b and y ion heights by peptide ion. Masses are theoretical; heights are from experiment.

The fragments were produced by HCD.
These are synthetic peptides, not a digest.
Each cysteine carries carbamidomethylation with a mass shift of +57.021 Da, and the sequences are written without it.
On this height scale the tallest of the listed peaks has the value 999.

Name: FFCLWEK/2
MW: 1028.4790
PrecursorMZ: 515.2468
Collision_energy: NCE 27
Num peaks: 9
147.113 130 y1
276.155 61 y2
295.144 138 b2
441.713 66 y6++
455.175 66 b3
462.235 134 y3
575.319 156 y4
735.349 999 y5
882.418 354 y6

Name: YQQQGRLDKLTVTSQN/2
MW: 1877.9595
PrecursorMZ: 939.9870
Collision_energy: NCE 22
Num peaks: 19
261.119 122 y2
348.151 103 y3
449.199 379 y4
548.267 123 y5
649.315 333 y6
715.891 185 b12++
762.399 163 y7
766.415 306 b13++
794.426 264 y14++
809.931 274 b14++
873.960 999 b15++
874.453 879 b7
890.494 238 y8
989.480 345 b8
1117.575 135 b9
1230.659 430 b10
1331.707 160 b11
1331.728 160 y12
1430.775 420 b12

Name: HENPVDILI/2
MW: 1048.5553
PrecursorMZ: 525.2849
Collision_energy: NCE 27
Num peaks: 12
132.102 189 y1
239.606 20 b4++
245.186 260 y2
267.109 22 b2
289.140 119 b5++
346.654 224 b6++
381.152 99 b3
403.196 54 b7++
577.273 67 b5
692.300 874 b6
805.384 999 b7
918.468 231 b8

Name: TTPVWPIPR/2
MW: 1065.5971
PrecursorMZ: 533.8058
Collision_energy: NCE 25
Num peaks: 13
203.103 108 b2
272.172 14 y2
300.155 5 b3
334.698 57 y5++
384.232 3 y6++
385.256 4 y3
399.224 20 b4
432.758 999 y7++
482.309 219 y4
585.303 13 b5
668.388 254 y5
767.456 35 y6
864.509 271 y7

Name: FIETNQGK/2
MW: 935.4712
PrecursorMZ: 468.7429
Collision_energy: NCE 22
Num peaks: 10
147.113 90 y1
204.134 10 y2
261.160 327 b2
332.193 12 y3
390.202 51 b3
395.209 41 y7++
446.236 44 y4
547.283 160 y5
676.326 999 y6
789.410 325 y7

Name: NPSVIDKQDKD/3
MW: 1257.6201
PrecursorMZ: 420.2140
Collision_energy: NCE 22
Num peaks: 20
134.045 45 y1
212.103 93 b2
253.116 54 y4++
262.140 41 y2
299.135 10 b3
317.164 181 y5++
374.677 843 y6++
377.167 65 y3
398.203 13 b4
431.219 804 y7++
480.753 154 y8++
505.225 86 y4
511.287 9 b5
524.269 630 y9++
572.796 999 y10++
626.314 16 b6
633.320 33 y5
748.347 59 y6
861.431 64 y7
960.500 10 y8

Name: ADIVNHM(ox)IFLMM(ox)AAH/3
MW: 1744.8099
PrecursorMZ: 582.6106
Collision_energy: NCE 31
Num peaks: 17
156.077 999 y1
187.071 161 b2
227.114 175 y2
298.151 85 y3
300.155 123 b3
445.186 71 y4
576.227 174 y5
617.282 70 y10++
674.304 71 y11++
689.311 136 y6
723.838 99 y12++
724.840 156 b12++
780.380 101 y13++
797.361 67 b7
836.379 59 y7
910.445 100 b8
1057.514 104 b9

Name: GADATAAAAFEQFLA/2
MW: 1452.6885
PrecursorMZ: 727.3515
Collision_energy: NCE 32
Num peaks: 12
129.066 304 b2
203.139 999 y2
244.093 675 b3
315.130 459 b4
416.178 522 b5
487.215 350 b6
558.252 430 b7
629.289 584 b8
700.326 683 b9
847.394 268 b10
976.437 355 b11
1104.496 304 b12

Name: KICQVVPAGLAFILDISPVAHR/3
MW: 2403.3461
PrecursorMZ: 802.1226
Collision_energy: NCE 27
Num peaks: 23
175.119 168 y1
504.285 166 y9++
533.807 286 b10++
560.827 140 y10++
569.326 999 b11++
579.336 481 y5
634.362 99 y11++
642.860 575 b12++
666.368 712 y6
699.402 335 b13++
728.412 459 b6
779.452 282 y7
813.458 138 b15++
838.978 201 y16++
894.479 927 y8
953.524 328 b9
1007.563 916 y9
1066.608 168 b10
1120.647 242 y10
1137.645 400 b11
1138.633 192 y21++
1267.716 129 y11
1284.713 198 b12